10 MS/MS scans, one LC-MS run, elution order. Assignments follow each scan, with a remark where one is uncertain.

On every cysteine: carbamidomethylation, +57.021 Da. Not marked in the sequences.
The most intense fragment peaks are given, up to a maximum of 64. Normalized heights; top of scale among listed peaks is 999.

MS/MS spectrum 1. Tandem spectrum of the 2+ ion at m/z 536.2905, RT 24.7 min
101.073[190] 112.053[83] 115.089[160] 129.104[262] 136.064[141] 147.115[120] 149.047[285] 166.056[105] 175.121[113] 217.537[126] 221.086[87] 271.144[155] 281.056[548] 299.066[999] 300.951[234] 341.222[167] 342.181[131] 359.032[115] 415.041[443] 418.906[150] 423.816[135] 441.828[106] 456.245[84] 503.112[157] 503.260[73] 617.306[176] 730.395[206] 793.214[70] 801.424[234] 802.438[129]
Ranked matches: {"AAQALNEQAR": "95%"}
Chemical formula: C43H74N16O16 | Precursor error: +18.3 ppm | Backbone bonds with an ion: 5 of 9 | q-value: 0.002
Peak assignments:
  801.424 y7
  730.395 y6
  101.073 imm(Q)
  617.306 y5
  115.089 a2
  271.144 b3
  342.181 b4
  175.121 y1
  456.245 y8-H2O 2+
  503.260 y4

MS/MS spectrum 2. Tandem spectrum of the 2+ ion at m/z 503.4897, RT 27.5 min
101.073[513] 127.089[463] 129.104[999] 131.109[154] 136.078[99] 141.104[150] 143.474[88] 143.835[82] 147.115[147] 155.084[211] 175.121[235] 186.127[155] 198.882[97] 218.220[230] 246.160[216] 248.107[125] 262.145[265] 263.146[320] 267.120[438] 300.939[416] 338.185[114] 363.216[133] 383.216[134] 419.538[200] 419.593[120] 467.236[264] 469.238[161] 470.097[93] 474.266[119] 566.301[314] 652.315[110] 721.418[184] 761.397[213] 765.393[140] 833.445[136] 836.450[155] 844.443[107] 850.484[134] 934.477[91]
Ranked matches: not identified

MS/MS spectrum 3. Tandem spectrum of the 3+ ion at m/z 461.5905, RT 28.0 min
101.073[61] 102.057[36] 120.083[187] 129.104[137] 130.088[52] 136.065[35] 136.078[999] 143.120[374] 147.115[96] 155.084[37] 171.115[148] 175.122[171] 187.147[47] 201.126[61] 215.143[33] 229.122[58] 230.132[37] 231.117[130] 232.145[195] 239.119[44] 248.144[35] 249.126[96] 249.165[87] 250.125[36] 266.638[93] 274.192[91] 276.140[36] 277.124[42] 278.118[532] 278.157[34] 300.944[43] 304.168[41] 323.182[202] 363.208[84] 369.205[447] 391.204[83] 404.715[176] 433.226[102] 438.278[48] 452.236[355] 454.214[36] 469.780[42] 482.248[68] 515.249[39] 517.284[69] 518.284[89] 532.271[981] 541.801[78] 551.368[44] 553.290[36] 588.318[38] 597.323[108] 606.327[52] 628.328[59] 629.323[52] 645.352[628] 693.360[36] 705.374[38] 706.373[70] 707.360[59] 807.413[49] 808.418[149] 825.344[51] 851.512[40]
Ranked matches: not identified

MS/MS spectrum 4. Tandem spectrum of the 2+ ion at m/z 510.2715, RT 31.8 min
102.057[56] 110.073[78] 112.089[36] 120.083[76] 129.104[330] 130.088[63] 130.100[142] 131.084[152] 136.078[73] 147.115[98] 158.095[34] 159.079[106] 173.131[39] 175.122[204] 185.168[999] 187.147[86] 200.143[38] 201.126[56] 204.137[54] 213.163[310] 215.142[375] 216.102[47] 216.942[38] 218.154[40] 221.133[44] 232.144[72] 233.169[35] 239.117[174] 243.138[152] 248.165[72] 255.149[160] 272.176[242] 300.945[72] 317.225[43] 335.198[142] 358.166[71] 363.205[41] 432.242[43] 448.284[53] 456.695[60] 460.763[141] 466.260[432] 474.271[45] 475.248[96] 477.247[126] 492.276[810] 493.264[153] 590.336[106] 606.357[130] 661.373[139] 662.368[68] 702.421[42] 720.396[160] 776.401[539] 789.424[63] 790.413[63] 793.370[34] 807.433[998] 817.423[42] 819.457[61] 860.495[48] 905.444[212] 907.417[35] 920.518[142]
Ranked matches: {"IEDALNSTR with an M+1 precursor": "90%"}
Chemical formula: C41H71N13O17 | Backbone bonds with an ion: 7 of 8
Peak assignments:
  776.401 y7
  215.142 a2
  905.444 y8
  175.122 y1
  243.138 b2
  661.373 y6
  477.247 y4
  590.336 y5
  358.166 b3
  102.057 imm(E)
  363.205 y3
  112.089 imm(R-NH3)
  158.095 y1-NH3
Likely also present: VLSNGTLSTK, 2+, precursor 510.30. Ions: y1 147.115, b2 213.163, y2 248.165, y3 335.198, y4 448.284, y6 606.357, y7 720.396, y8 807.433, y9 920.518

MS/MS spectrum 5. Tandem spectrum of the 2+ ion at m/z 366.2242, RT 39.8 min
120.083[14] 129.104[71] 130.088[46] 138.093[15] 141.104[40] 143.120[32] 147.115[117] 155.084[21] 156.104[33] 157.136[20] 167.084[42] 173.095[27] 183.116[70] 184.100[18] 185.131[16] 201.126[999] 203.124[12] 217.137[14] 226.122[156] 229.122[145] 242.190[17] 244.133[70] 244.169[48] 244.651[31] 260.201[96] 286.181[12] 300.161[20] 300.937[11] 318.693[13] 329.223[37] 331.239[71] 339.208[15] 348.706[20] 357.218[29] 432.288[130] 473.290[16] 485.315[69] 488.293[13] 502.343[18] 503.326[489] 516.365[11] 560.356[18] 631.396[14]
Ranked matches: {"DLATALK": "80%"}
Peak assignments:
  201.126 a2
  503.326 y5
  226.122 internal ATA-H2O
  229.122 b2
  432.288 y4
  147.115 y1
  260.201 y2
  331.239 y3
  129.104 y1-H2O
  244.133 internal ATA
  485.315 y5-H2O
  130.088 y1-NH3
  357.218 precursor-H2O 2+
  173.095 internal AT
  155.084 internal AT-H2O
  157.136 internal LA-CO
  300.161 b3
  242.190 y2-H2O
  185.131 internal LA
  286.181 internal LAT

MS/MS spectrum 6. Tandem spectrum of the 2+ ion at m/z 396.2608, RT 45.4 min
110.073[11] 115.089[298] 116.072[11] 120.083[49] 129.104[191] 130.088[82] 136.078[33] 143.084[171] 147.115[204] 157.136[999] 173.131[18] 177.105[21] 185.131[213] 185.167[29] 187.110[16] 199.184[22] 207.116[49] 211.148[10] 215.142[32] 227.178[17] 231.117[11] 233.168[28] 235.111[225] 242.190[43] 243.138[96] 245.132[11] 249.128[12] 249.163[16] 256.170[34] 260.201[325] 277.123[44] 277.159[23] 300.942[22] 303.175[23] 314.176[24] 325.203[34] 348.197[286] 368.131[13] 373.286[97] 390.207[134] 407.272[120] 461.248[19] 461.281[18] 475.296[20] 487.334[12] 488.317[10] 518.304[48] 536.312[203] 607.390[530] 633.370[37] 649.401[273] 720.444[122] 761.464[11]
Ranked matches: {"AIAYILK": "65%"}
Peak assignments:
  157.136 a2
  607.390 y5
  260.201 y2
  348.197 internal IAY
  235.111 internal AY
  185.131 b2
  147.115 y1
  129.104 y1-H2O
  373.286 y3
  130.088 y1-NH3
  207.116 internal AY-CO
  242.190 y2-H2O
  256.170 b3
  136.078 imm(Y)
  277.159 internal YI
  199.184 internal IL-CO
  461.281 internal IAYI
  227.178 internal IL
  249.163 internal YI-CO
Likely also present: AAIEFIK, 2+, precursor 396.24. Ions: b2 143.084, y3 407.272, y4 536.312, y5 649.401, y6 720.444

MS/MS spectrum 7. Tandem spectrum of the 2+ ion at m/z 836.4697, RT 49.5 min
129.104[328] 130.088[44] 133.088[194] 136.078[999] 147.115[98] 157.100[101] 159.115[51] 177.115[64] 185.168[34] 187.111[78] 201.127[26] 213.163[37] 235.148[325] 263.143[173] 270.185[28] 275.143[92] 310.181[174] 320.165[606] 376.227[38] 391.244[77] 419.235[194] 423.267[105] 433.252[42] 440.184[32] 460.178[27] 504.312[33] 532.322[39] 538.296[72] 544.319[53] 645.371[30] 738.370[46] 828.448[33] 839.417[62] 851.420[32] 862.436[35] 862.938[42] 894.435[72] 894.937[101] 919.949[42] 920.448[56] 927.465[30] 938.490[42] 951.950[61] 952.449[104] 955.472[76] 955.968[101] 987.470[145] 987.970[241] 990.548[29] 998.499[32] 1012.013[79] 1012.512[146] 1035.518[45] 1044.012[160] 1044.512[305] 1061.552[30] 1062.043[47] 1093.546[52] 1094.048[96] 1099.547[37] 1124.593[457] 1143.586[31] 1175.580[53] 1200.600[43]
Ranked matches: {"VSVKDVSKQYDLYK": "55%"}
Peak assignments:
  136.078 imm(Y)
  129.104 y1-H2O
  310.181 y2
  423.267 y3
  147.115 y1
  187.111 b2
  538.296 y4
  159.115 a2
  130.088 y1-NH3

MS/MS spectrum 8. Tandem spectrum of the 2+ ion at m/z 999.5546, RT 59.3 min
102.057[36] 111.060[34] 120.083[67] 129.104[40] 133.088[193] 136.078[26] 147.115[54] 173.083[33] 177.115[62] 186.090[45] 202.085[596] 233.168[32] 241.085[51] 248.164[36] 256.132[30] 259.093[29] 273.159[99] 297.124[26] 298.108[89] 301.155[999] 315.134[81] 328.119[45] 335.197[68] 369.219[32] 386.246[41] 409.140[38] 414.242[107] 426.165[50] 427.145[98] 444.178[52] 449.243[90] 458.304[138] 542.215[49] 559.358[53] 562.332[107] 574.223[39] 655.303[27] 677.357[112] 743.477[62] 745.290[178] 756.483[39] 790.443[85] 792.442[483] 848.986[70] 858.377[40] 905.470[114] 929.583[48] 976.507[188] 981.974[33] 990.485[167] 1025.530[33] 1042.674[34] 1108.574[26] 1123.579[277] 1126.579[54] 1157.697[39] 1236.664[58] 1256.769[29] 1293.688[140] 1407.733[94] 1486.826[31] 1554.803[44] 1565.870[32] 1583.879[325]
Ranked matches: no confident match

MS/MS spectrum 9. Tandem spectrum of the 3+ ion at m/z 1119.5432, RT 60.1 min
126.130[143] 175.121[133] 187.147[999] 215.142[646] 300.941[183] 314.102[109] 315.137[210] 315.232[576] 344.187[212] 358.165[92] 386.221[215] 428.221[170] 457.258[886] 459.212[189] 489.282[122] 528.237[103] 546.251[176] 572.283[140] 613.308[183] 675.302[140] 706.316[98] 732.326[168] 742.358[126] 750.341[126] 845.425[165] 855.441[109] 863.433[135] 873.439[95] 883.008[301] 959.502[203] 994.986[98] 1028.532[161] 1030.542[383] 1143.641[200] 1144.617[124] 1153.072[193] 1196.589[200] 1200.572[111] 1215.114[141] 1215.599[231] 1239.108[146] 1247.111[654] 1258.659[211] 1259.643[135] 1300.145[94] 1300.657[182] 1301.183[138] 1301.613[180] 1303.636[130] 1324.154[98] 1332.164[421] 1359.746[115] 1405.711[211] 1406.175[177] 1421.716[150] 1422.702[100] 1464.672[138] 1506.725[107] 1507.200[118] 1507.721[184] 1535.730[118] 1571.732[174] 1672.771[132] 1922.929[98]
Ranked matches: no confident match

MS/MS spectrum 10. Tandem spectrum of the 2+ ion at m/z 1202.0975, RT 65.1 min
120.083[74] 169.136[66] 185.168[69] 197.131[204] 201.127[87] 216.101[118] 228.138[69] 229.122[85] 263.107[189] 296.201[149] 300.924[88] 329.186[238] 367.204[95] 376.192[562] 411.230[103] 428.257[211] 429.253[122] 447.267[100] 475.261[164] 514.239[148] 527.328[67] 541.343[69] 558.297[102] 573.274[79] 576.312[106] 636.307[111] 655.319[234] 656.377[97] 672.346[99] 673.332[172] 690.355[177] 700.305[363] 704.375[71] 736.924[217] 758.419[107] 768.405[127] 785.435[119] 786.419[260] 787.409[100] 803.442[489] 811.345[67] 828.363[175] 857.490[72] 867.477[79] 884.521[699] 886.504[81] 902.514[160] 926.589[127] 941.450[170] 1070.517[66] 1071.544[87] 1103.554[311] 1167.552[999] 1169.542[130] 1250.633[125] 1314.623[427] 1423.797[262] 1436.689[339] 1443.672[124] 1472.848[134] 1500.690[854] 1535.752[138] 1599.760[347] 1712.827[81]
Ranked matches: no reliable match

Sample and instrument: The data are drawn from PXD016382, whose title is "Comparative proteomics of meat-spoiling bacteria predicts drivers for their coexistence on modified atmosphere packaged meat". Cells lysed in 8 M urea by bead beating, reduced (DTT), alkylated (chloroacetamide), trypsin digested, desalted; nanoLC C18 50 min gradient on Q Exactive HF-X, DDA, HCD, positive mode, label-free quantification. The peptides result from digestion with trypsin. Which instrument and fragmentation? Q Exactive HF-X and HCD.